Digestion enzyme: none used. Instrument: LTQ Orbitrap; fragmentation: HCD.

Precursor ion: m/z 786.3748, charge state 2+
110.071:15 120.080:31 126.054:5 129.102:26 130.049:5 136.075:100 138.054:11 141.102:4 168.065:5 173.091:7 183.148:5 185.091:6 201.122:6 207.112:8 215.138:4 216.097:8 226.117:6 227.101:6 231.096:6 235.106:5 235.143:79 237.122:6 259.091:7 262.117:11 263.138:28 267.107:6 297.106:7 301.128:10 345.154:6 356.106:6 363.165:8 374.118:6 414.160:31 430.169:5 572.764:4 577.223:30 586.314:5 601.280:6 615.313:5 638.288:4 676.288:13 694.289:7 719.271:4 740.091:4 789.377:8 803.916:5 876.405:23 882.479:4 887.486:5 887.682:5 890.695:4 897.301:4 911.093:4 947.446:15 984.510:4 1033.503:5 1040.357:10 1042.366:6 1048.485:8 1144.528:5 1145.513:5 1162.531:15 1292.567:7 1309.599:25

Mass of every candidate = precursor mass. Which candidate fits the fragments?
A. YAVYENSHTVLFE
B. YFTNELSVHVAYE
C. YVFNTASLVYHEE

The answer is C, YVFNTASLVYHEE.

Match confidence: 99%
Explained peaks:
110.071,H immonium
120.080,F immonium
130.049,y1-H2O
136.075,Y immonium
173.091,int. TA
201.122,int. SL
216.097,int. NT
235.143,a2
259.091,y2-H2O
262.117,int. FN
263.138,b2
267.107,int. HE
301.128,int. YH
345.154,int. FNT-H2O
363.165,int. FNT
414.160,y3
430.169,int. YHE
572.764,y10-H2O²⁺
577.223,y4
676.288,y5
789.377,y6
876.405,y7
947.446,y8
1048.485,y9
1144.528,y10-H2O
1145.513,y10-NH3
1162.531,y10
1292.567,y11-NH3
1309.599,y11